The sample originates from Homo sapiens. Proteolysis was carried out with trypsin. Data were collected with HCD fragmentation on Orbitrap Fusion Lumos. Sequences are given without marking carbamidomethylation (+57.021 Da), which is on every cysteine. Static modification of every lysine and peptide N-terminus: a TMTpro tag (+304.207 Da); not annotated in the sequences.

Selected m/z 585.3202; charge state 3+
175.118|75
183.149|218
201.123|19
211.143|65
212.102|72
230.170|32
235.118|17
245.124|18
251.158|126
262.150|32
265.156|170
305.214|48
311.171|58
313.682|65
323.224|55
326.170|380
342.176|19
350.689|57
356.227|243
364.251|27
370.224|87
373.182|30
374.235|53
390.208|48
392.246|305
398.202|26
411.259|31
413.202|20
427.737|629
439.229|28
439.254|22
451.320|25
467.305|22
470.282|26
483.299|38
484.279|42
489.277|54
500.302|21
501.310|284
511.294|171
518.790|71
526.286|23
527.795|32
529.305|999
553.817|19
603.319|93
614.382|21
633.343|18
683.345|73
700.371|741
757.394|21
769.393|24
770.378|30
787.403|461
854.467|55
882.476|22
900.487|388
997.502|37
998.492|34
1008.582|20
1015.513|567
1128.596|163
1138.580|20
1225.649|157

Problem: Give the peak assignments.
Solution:
- 175.118: y1 +R
- 262.150: y2 +S
- 390.208: y3 +Q
- 489.277: y4 +V
- 603.319: y5 +N
- 700.371: y6 +P
- 350.689: y6++
- 787.403: y7 +S
- 900.487: y8 +L
- 1015.513: y9 +D
- 1128.596: y10 +L
- 1225.649: y11 +P
- 392.246: b1 +S
- 529.305: b2 +H
- 265.156: b2++
- 313.682: b3++ +P
- 370.224: b4++ +L
- 854.467: b5 +D
- 427.737: b5++
- 484.279: b6++ +L
- 527.795: b7++ +S
- 633.343: b9++ +PN
- 245.124: y2-NH3
- 373.182: y3-NH3
- 683.345: y6-NH3
- 342.176: y6-NH3++
- 769.393: y7-H2O
- 770.378: y7-NH3
- 882.476: y8-H2O
- 997.502: y9-H2O
- 998.492: y9-NH3
- 511.294: b2-H2O
- 518.790: b7-H2O++
- 364.251: a1
- 501.310: a2
- 183.149: internal-PL-CO
- 201.123: internal-LS
- 211.143: internal-PL
- 212.102: internal-PN
- 235.118: internal-HP
- 311.171: internal-PNV
- 326.170: internal-PLD
- 398.202: internal-SPNV
- 413.202: internal-DLSP
- 439.229: internal-PNVQ
- 439.254: internal-PLDL
- 526.286: internal-PLDLS
- 305.214: whole tag

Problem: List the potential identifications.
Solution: {"SHPLDLSPNVQSR": "99%"}

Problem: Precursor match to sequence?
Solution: We calculate m/z 585.3221, so the error is -3.2 ppm.

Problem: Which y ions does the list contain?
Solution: y1, y2, y3, y4, y5, y6, y7, y8, y9, y10 and y11.

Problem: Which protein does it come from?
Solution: Arf-GAP with SH3 domain, ANK repeat and PH domain-containing protein 1 (ASAP1, Q9ULH1), residues 1021 to 1033.

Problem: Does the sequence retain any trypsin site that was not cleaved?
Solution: No site was missed.